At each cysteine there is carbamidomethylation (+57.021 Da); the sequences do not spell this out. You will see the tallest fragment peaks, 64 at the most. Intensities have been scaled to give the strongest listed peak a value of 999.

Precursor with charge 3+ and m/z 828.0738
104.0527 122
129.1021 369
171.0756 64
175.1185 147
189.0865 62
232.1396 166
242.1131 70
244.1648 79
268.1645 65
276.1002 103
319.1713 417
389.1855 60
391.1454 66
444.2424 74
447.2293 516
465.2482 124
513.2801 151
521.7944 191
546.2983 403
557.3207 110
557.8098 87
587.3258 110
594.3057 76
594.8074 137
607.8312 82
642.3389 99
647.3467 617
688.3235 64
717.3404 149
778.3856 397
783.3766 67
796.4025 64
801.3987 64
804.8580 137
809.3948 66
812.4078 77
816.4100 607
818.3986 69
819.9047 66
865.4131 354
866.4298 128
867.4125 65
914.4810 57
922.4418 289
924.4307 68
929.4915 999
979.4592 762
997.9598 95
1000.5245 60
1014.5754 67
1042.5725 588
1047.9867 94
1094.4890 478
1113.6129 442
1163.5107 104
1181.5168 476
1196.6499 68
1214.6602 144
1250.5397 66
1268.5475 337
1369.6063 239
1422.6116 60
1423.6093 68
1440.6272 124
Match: KLSDGSEVLLATSSDGGSMTVQSGR
Chance of being right: 0.99
Lower-ranked matches: -
Theoretical neutral mass: 2481.2017 Da | Explained intensity: 81% | Bond coverage: 19 of 24 | Protein match: Beta sliding clamp (dnaN, Q1MMH8) | Position in protein: 80-104 | Protein's organism: Rhizobium johnstonii | Neutral mass: 2481.200 Da | Stretches of unproven order: K1-D4, G5-E7
Interpreted peaks:
104.0527 122 immonium M
129.1021 369 unknown
171.0756 64 int. TS-H2O
175.1185 147 y1+
189.0865 62 int. TS
232.1396 166 y2+
242.1131 70 unknown
244.1648 79 unknown
268.1645 65 unknown
276.1002 103 int. GSM
319.1713 417 y3+
389.1855 60 unknown
391.1454 66 int. TSSD
444.2424 74 b4+
447.2293 516 y4+
465.2482 124 b9++
513.2801 151 b10-NH3++
521.7944 191 b10++
546.2983 403 y5+
557.3207 110 unknown
557.8098 87 unknown
587.3258 110 unknown
594.3057 76 unknown
594.8074 137 unknown
607.8312 82 b12++
642.3389 99 b13-H2O++
647.3467 617 y6+
688.3235 64 unknown
717.3404 149 b7+
778.3856 397 y7+
783.3766 67 unknown
796.4025 64 unknown
801.3987 64 unknown
804.8580 137 unknown
809.3948 66 b17++
812.4078 77 unknown
816.4100 607 b8+
818.3986 69 unknown
819.9047 66 unknown
865.4131 354 y8+
866.4298 128 unknown
867.4125 65 unknown
914.4810 57 unknown
922.4418 289 y9+
924.4307 68 unknown
929.4915 999 b9+
979.4592 762 y10+
997.9598 95 unknown
1000.5245 60 unknown
1014.5754 67 a10+
1042.5725 588 b10+
1047.9867 94 unknown
1094.4890 478 y11+
1113.6129 442 b11+
1163.5107 104 y12-H2O+
1181.5168 476 y12+
1196.6499 68 b12-H2O+
1214.6602 144 b12+
1250.5397 66 y13-H2O+
1268.5475 337 y13+
1369.6063 239 y14+
1422.6116 60 y15-H2O+
1423.6093 68 y15-NH3+
1440.6272 124 y15+

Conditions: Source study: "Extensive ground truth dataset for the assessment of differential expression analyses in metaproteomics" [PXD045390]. Cleaved with trypsin. Instrument = Orbitrap Exploris 480; fragmentation = HCD.